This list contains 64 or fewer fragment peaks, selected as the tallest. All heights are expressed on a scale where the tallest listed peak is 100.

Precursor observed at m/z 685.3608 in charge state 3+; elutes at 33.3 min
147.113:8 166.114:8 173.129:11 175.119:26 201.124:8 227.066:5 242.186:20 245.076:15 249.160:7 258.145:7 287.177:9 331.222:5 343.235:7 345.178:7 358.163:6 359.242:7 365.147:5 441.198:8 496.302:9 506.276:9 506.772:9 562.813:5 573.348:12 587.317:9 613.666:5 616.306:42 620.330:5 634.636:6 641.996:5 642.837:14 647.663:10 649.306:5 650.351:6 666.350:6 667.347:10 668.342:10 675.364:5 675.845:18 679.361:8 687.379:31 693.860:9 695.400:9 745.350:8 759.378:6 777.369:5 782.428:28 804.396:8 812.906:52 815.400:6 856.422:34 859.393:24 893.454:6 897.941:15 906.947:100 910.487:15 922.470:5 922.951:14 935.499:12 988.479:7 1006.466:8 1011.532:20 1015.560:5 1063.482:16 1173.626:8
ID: LKTSPNEGLSGNPADLERR 0.90
Modifications: none
Chemical formula: C85H144N28O31
Monoisotopic mass: 2053.0552 Da
Explained intensity: 41%
Residues the ladder does not order: P5-E7, G8-D15, L16-E17
Fragment assignments:
147.113 8 none
166.114 8 y2++
173.129 11 none
175.119 26 y1
201.124 8 none
227.066 5 none
242.186 20 b2
245.076 15 none
249.160 7 none
258.145 7 internal-GLS
287.177 9 y4++
331.222 5 y2
343.235 7 b3
345.178 7 none
358.163 6 internal-DLE
359.242 7 none
365.147 5 none
441.198 8 none
496.302 9 none
506.276 9 none
506.772 9 none
562.813 5 none
573.348 12 y4
587.317 9 none
613.666 5 none
616.306 42 none
620.330 5 none
634.636 6 none
641.996 5 none
642.837 14 y12++
647.663 10 y18+++
649.306 5 none
650.351 6 none
666.350 6 none
667.347 10 none
668.342 10 none
675.364 5 none
675.845 18 none
679.361 8 precursor-H2O+++
687.379 31 none
693.860 9 none
695.400 9 none
745.350 8 none
759.378 6 none
777.369 5 none
782.428 28 none
804.396 8 y15-NH3++
812.906 52 y15++
815.400 6 none
856.422 34 y16++
859.393 24 none
893.454 6 none
897.941 15 y17-H2O++
906.947 100 y17++
910.487 15 none
922.470 5 none
922.951 14 none
935.499 12 none
988.479 7 none
1006.466 8 none
1011.532 20 none
1015.560 5 none
1063.482 16 none
1173.626 8 none

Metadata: Species listed for the study: Homo sapiens and Mus musculus. Sample conditions: strain: hiPSC-derived induced neurons; material: induced neurons; time: 3 weeks; extract: postsynaptic density fraction. Proteolysis: trypsin. Peptides were fragmented with HCD and the spectra were recorded on Q Exactive.